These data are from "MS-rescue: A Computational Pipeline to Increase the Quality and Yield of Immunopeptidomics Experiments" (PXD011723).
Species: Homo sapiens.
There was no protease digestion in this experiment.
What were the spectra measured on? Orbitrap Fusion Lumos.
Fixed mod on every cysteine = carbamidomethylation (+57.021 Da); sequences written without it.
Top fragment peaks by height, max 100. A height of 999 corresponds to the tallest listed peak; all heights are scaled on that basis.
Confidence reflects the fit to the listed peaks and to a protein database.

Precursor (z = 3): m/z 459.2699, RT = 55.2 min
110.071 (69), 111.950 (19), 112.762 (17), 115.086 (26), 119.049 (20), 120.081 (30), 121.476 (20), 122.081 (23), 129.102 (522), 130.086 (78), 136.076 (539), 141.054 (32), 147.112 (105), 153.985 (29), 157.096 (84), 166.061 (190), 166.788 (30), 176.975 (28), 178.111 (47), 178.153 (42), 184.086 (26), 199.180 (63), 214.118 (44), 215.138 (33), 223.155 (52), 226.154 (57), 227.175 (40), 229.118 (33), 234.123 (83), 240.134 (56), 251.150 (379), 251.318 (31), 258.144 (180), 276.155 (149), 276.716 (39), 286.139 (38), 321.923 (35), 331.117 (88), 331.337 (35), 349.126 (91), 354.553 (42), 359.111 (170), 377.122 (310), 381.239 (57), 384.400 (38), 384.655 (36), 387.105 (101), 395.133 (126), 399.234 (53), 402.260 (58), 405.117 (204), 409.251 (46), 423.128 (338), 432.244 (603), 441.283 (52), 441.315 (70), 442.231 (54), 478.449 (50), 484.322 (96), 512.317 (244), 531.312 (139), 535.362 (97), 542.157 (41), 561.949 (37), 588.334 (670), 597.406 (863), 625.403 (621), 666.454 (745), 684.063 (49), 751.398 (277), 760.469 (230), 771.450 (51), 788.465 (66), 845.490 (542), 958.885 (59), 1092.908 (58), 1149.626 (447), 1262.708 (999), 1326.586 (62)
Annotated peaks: 147.11 -> y1 +K | 276.16 -> y2 +E | 432.24 -> y4 +GV | 531.31 -> y5 +V | 588.33 -> y6 +G | 751.40 -> y7 +Y | 1149.63 -> y10 +REL | 1262.71 -> y11 +L | 227.18 -> b2 +IL | 512.32 -> b4 +RE | 625.40 -> b5 +L | 788.47 -> b6 +Y | 845.49 -> b7 +G | 129.10 -> y1-18 | 130.09 -> y1-17 | 258.14 -> y2-18 | 199.18 -> a2 | 484.32 -> a4 | 597.41 -> a5 | 760.47 -> a6 | 157.10 -> internal GV | 214.12 -> internal GVG | 229.12 -> internal VE | 286.14 -> internal GVE | 399.23 -> internal LRE | 136.08 -> immonium Y
Peptide: ILRELYGVGVEK (99%)
Modified residues: none; Formula: C63H106N16O18; Calculated monoisotopic mass: 1374.7871 Da; Error: +0.6 ppm; Matched intensity: 63%; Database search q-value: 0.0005; Protein match: Replication factor C subunit 3 (RFC3, P40938); Position in protein: 55-66; Organism: Homo sapiens; Measured neutral mass: 1374.788 Da; Residues the ladder does not order: R3-E4, G9-V10